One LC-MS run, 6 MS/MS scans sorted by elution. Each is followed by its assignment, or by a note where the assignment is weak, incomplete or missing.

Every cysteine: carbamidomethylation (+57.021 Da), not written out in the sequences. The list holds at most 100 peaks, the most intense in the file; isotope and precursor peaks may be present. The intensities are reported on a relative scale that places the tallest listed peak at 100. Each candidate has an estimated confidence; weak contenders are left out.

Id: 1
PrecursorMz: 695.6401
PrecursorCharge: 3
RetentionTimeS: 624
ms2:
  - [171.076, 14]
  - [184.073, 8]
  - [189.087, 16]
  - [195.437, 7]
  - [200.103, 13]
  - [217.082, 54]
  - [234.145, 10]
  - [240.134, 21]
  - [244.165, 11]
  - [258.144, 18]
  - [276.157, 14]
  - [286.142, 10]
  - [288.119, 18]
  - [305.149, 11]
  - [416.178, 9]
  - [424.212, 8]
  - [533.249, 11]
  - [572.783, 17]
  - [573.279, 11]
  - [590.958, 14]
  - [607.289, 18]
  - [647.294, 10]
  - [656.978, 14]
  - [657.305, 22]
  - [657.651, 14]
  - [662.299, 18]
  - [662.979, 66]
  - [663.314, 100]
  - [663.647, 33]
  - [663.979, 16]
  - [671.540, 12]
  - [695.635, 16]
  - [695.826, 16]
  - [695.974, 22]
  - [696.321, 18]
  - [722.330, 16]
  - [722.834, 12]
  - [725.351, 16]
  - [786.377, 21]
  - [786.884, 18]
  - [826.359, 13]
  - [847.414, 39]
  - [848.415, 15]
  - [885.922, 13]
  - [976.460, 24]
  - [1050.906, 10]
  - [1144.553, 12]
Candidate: TDAQKTES(ph)PAEGKEQEEK (highly likely, 95%)
Theoretical neutral mass: 2083.8947 Da | Explained intensity: 67% | Bonds covered: 8 of 17
Interpreted peaks:
276.16  y2 +EK
662.30  y5 +EQE
847.41  y7 +GK
424.21  y7^2
976.46  y8 +E
1144.55  y10 +PA
572.78  y10^2
217.08  b2 +TD
288.12  b3 +A
416.18  b4 +Q
258.14  y2-H2O
607.29  y11-H3PO4^2
722.33  y13-H3PO4^2
786.38  y14-H3PO4^2
826.36  y14-H2O^2
885.92  y16-H3PO4^2
663.31  b13-H3PO4^2
189.09  a2
662.98  p-H3PO4^3
695.64  p^3
200.10  internal AQ
573.28  y10^2 iso1
695.97  p^3 iso1
722.83  y13-H3PO4^2 iso1
786.88  y14-H3PO4^2 iso1
848.42  y7 iso1

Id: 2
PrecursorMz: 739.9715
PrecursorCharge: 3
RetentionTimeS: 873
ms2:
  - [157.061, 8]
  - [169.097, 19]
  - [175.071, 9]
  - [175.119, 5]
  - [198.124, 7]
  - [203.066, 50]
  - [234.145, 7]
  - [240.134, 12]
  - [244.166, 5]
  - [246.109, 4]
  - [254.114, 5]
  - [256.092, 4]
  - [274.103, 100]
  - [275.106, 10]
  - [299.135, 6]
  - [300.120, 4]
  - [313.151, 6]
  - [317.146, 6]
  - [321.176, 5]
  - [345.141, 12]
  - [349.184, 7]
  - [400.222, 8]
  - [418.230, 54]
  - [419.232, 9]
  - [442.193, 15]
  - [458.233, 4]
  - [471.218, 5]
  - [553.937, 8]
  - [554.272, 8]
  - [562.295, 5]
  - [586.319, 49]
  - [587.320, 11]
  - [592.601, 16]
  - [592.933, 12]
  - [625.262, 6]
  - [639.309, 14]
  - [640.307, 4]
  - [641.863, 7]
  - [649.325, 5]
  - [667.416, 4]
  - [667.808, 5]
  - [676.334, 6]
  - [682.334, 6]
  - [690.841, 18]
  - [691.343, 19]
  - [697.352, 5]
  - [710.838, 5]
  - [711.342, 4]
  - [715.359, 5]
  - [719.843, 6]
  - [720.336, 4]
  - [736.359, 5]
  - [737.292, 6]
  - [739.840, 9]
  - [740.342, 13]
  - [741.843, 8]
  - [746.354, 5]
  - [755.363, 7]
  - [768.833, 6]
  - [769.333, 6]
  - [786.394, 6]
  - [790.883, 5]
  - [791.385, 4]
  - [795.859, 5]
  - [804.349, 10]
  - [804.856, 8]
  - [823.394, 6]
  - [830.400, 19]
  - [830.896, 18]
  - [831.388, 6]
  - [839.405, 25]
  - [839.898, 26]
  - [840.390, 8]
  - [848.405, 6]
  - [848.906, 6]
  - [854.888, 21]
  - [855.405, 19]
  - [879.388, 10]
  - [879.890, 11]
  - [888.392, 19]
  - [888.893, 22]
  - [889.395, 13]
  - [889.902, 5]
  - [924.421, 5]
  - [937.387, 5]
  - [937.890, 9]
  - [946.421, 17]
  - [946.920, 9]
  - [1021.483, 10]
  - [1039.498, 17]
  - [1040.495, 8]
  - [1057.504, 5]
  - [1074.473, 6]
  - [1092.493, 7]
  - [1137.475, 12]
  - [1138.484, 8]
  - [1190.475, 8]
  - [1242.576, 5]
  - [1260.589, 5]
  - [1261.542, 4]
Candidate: SDAAPAASDS(ph)KPSS(ph)AEPAPSSK (about even, 45%) / SDAAPAASDS(ph)KPS(ph)SAEPAPSSK (about even, 40%) / SDAAPAAS(ph)DSKPSS(ph)AEPAPSSK (less likely, 5%) / SDAAPAAS(ph)DSKPS(ph)SAEPAPSSK (less likely, 5%)
Positional isomers that this scan does not fully resolve.
Species: Mus musculus
Interpreted peaks for the first candidate:
234.15  y2 +SK
321.18  y3 +S
418.23  y4 +P
586.32  y6 +PA
715.36  y7 +E
786.39  y8 +A
1137.48  y11 +PSS(ph)
937.39  y18^2
203.07  b2 +SD
274.10  b3 +A
345.14  b4 +A
442.19  b5 +P
400.22  y4-H2O
697.35  y7-H2O
349.18  y7-H2O^2
1039.50  y11-H3PO4
667.81  y13-H3PO4^2
768.83  y15-H3PO4^2
804.35  y16-H3PO4^2
888.39  y18-H3PO4^2
256.09  b3-H2O
175.07  a2
246.11  a3
317.15  a4
169.10  internal AP
240.13  internal AAP
275.11  b3 iso1
419.23  y4 iso1
587.32  y6 iso1
769.33  y15-H3PO4^2 iso1
804.86  y16-H3PO4^2 iso1
888.89  y18-H3PO4^2 iso1
889.40  y18-H3PO4^2 iso2
889.90  y18-H3PO4^2 iso3
937.89  y18^2 iso1
1040.50  y11-H3PO4 iso1
1138.48  y11 iso1

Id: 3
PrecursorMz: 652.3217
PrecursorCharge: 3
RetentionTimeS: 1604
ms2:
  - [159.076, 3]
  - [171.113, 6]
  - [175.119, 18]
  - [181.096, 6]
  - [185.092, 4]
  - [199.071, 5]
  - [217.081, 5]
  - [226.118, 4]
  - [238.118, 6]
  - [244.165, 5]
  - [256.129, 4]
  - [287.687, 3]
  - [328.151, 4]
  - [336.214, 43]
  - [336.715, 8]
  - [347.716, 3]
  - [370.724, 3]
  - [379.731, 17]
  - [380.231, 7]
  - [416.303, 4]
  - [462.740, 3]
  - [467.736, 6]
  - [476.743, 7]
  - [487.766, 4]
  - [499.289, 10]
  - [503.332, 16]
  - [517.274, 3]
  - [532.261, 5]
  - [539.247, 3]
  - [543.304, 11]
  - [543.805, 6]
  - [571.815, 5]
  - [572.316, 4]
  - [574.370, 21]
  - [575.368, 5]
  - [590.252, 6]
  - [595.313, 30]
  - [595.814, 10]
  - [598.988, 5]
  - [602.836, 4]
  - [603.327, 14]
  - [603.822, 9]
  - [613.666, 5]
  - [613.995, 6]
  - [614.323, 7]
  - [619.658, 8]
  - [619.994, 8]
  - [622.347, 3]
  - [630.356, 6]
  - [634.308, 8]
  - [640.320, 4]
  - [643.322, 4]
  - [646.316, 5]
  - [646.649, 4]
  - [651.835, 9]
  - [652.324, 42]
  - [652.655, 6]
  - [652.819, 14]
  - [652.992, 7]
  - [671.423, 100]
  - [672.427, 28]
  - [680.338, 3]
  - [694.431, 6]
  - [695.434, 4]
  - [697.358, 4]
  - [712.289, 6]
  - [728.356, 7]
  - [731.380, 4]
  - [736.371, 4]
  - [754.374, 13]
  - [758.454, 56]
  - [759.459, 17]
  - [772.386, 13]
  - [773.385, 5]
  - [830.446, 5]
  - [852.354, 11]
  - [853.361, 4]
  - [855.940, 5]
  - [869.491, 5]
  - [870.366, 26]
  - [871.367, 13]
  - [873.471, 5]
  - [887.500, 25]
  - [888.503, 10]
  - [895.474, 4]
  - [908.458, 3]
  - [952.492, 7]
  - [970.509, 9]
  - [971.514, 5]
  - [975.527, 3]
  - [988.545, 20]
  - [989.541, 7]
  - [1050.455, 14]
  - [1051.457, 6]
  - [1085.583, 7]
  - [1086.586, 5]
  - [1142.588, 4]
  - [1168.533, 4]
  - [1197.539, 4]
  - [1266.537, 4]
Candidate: KS(ph)TSIDTGPTESPASLKR (about even, 60%) / KSTS(ph)IDTGPTESPASLKR (less likely, 30%) / KST(ph)SIDTGPTESPASLKR (less likely, 10%)
Positional isomers that this scan does not fully resolve.
Species: Mus musculus
Interpreted peaks for the first candidate:
175.12  y1 +R
416.30  y3 +LK
503.33  y4 +S
574.37  y5 +A
287.69  y5^2
671.42  y6 +P
336.21  y6^2
758.45  y7 +S
379.73  y7^2
887.50  y8 +E
988.55  y9 +T
543.30  y10^2 +P
571.82  y11^2 +G
622.35  y12^2 +T
712.29  b6
870.37  b8 +TG
370.72  y7-H2O^2
869.49  y8-H2O
499.29  b5-H3PO4
772.39  b8-H3PO4
852.35  b8-H2O
1050.46  b10-H2O
590.25  b11-H2O^2
1266.54  b12-H2O
619.66  p-H3PO4^3
646.32  p-H2O^3
652.32  p^3
159.08  internal TG
185.09  internal SP
199.07  internal DT-H2O
217.08  internal DT
238.12  internal TGP-H2O
256.13  internal TGP
328.15  internal PTE
336.72  y6^2 iso1
380.23  y7^2 iso1
543.81  y10^2 iso1
572.32  y11^2 iso1
575.37  y5 iso1
619.99  p-H3PO4^3 iso1
646.65  p-H2O^3 iso1
652.66  p^3 iso1
652.99  p^3 iso2
672.43  y6 iso1
759.46  y7 iso1
773.39  b8-H3PO4 iso1
853.36  b8-H2O iso1
871.37  b8 iso1
888.50  y8 iso1
989.54  y9 iso1
1051.46  b10-H2O iso1

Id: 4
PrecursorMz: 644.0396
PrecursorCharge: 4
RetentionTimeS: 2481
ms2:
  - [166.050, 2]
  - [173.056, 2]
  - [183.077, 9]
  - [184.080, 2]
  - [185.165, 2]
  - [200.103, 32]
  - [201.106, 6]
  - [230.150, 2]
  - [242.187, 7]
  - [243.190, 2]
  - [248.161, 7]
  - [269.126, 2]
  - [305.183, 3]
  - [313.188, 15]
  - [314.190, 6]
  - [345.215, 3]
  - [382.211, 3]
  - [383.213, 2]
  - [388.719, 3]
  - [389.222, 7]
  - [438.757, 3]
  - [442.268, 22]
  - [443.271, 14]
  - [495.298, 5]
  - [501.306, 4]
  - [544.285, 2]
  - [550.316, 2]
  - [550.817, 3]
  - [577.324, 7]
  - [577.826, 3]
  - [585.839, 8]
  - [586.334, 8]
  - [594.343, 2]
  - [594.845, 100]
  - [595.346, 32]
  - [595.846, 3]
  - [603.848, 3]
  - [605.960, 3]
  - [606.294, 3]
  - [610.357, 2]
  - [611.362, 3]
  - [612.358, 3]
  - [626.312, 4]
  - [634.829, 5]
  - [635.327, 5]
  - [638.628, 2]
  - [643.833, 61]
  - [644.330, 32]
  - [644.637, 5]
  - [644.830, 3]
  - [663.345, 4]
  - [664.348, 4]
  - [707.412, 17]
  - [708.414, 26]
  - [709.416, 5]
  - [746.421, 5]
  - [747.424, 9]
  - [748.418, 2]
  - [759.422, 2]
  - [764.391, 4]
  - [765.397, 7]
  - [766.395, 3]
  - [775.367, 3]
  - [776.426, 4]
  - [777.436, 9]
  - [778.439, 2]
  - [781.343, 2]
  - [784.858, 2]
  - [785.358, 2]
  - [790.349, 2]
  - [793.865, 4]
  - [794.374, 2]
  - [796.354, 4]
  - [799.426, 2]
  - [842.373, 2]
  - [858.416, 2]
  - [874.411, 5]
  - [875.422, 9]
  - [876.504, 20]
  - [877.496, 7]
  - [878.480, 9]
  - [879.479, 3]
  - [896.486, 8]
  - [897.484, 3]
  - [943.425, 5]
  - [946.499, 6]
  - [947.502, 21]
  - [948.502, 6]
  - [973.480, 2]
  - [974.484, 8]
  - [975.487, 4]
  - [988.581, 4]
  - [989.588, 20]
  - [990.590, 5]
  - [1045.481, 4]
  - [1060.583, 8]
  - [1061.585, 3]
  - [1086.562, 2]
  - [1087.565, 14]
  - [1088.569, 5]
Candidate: DGSTRLS(ph)LDDDGNHNPPSNPVTGK (about even, 55%) / DGS(ph)TRLSLDDDGNHNPPSNPVTGK (less likely, 20%) / DGST(ph)RLSLDDDGNHNPPSNPVTGK (less likely, 10%)
Positional isomers that this scan does not fully resolve.
Species: Mus musculus
Interpreted peaks for the first candidate:
305.18  y3 +TGK
501.31  y5 +PV
799.43  y8 +PSN
896.49  y9 +P
173.06  b2 +DG
878.48  y9-H2O
790.35  b15-H3PO4^2
879.48  y9-H2O iso1
897.48  y9 iso1

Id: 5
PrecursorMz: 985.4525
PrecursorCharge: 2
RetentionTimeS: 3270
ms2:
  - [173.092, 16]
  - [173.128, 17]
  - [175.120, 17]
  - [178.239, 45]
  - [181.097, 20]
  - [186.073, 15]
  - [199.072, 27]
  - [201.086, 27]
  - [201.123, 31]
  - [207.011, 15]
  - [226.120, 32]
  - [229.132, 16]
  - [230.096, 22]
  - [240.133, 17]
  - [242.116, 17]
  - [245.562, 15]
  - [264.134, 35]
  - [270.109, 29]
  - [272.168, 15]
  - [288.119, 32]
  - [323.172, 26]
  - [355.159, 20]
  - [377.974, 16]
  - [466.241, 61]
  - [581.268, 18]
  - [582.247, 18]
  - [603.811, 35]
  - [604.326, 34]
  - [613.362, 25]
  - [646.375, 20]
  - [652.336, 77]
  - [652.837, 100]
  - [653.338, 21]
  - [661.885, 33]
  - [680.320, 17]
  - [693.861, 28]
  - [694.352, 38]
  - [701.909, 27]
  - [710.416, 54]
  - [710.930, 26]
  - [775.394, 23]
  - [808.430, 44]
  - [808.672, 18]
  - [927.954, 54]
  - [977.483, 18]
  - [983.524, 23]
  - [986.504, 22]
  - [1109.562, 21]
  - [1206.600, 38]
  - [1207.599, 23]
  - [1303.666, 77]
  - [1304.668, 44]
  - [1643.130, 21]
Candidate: (ac)-SSAPTT(ph)PPSVDKVDGFSR (highly likely, 95%)
Theoretical neutral mass: 1968.8830 Da | Explained intensity: 44% | Bonds covered: 8 of 17 | Species: Mus musculus
Interpreted peaks:
175.12  y1 +R
466.24  y4 +GFS
581.27  y5 +D
808.43  y7 +KV
1109.56  y10 +SVD
1206.60  y11 +P
603.81  y11^2
1303.67  y12 +P
652.34  y12^2
288.12  b3 +(ac)-SSA
693.86  y13-H3PO4^2
199.07  b2-H2O
270.11  b3-H2O
652.84  y12^2 iso1
653.34  y12^2 iso2
1207.60  y11 iso1
1304.67  y12 iso1

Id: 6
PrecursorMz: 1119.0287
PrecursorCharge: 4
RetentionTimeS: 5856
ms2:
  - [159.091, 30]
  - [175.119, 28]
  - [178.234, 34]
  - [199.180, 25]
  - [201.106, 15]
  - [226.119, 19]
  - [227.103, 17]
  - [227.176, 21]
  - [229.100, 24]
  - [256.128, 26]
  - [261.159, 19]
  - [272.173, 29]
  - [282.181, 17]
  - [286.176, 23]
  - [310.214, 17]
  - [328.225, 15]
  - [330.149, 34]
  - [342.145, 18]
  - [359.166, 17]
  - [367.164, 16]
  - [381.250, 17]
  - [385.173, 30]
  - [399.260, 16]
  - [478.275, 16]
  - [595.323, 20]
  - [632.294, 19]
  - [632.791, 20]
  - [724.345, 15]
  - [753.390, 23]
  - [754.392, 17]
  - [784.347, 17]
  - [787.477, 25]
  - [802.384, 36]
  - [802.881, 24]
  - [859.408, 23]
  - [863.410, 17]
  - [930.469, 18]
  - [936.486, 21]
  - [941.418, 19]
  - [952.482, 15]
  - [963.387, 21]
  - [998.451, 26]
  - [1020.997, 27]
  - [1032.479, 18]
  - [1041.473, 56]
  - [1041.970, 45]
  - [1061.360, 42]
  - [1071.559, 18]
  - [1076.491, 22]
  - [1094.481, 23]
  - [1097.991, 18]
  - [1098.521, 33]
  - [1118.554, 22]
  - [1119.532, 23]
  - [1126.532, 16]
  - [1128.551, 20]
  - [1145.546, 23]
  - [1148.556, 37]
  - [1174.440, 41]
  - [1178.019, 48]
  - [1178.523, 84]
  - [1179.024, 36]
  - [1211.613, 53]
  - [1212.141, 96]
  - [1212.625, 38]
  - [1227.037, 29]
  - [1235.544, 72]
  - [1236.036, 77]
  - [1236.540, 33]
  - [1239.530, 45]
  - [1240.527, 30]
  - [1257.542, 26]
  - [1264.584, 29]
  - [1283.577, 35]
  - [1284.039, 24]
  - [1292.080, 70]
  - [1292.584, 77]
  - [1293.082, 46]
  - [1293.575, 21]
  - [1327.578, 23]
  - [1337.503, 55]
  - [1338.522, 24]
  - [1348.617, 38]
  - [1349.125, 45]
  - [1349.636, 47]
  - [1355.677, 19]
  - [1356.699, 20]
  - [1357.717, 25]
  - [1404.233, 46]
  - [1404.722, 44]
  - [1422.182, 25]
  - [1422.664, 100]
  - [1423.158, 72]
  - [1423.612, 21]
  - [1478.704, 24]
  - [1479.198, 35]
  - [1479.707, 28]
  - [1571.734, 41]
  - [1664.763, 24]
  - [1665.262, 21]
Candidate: LLTALNECTEWGQIFILDCLSNYNPKDDREAQSICER selected as M+1 (highly likely, 90%)
Theoretical neutral mass: 4471.0883 Da | Explained intensity: 45% | Bonds covered: 18 of 36
Interpreted peaks:
175.12  y1 +R
863.41  y7
1148.56  y9 +RE
632.29  y10^2 +D
802.38  y13^2 +PKD
859.41  y14^2 +N
1041.47  y17^2 +SNY
1097.99  y18^2 +L
1178.02  y19^2 +C
1235.54  y20^2 +D
1292.08  y21^2 +L
1348.62  y22^2 +I
1422.18  y23^2 +F
1478.70  y24^2 +I
227.18  b2 +LL
328.23  b3 +T
399.26  b4 +A
1145.55  b10
1032.48  y17-H2O^2
1227.04  y20-NH3^2
1283.58  y21-NH3^2
310.21  b3-H2O
381.25  b4-H2O
199.18  a2
286.18  internal LTA
159.09  imm W
632.79  y10^2 iso1
802.88  y13^2 iso1
1041.97  y17^2 iso1
1178.52  y19^2 iso1
1179.02  y19^2 iso2
1236.04  y20^2 iso1
1236.54  y20^2 iso2
1292.58  y21^2 iso1
1293.08  y21^2 iso2
1293.58  y21^2 iso3
1349.13  y22^2 iso1
1349.64  y22^2 iso2
1479.20  y24^2 iso1
1479.71  y24^2 iso2

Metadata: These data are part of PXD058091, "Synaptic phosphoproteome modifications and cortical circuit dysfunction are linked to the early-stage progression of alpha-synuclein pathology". The material is from Mus musculus. Recorded for this sample: strain: C57; material: sensorimotor cortex homogenate; treatment: monomeric alpha-synuclein (control); time: 3 months post-injection; extract: phosphopeptide enrichment (PolyMAC). The sample was digested using trypsin. These are HCD spectra acquired on Orbitrap Fusion Lumos.